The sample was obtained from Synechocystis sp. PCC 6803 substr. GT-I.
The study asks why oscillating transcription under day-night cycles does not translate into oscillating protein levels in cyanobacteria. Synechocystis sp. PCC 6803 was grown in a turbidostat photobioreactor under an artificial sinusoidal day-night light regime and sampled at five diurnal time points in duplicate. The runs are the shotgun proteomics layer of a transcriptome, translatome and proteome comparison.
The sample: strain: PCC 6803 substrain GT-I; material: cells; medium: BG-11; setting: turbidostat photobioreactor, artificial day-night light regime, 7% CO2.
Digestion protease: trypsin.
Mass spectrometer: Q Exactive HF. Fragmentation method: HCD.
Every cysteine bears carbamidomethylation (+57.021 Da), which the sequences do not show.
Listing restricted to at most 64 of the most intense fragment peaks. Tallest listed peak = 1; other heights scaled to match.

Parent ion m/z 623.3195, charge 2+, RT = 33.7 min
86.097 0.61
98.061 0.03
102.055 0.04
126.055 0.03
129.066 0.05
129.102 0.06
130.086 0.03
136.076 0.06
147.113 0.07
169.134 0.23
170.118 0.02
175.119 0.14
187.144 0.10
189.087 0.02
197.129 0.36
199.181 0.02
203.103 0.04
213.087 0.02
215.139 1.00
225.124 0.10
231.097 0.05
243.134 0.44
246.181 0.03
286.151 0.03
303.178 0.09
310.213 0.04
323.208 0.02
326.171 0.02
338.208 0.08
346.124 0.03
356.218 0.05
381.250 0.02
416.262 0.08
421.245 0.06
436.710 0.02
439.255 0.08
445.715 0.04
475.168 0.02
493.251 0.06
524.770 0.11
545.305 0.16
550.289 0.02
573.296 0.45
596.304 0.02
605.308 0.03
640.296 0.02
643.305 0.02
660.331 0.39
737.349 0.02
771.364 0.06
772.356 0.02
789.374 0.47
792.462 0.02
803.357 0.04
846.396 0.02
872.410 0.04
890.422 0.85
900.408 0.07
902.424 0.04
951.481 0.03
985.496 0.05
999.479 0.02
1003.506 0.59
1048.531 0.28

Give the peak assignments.
175.119 → y1
303.178 → y2
416.262 → y3
545.305 → y4
660.331 → y5
789.374 → y6
890.422 → y7
445.715 → y7^2+
1003.506 → y8
243.134 → b2
356.218 → b3
286.151 → y2-NH3
643.305 → y5-NH3
771.364 → y6-H2O
872.410 → y7-H2O
436.710 → y7-H2O^2+
985.496 → y8-H2O
493.251 → y8-H2O^2+
550.289 → y9-NH3^2+
225.124 → b2-H2O
338.208 → b3-H2O
439.255 → b4-H2O
102.055 → a1
215.139 → a2
203.103 → internal TE-CO
213.087 → internal TE-H2O
231.097 → internal TE
346.124 → internal TED
475.168 → internal TEDE
86.097 → immonium L/I

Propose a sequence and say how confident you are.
{"EILTEDEIQR": "99%"}

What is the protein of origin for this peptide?
Twitching mobility protein (pilT, P74349), residues 130 to 139.

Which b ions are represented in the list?
b2 and b3.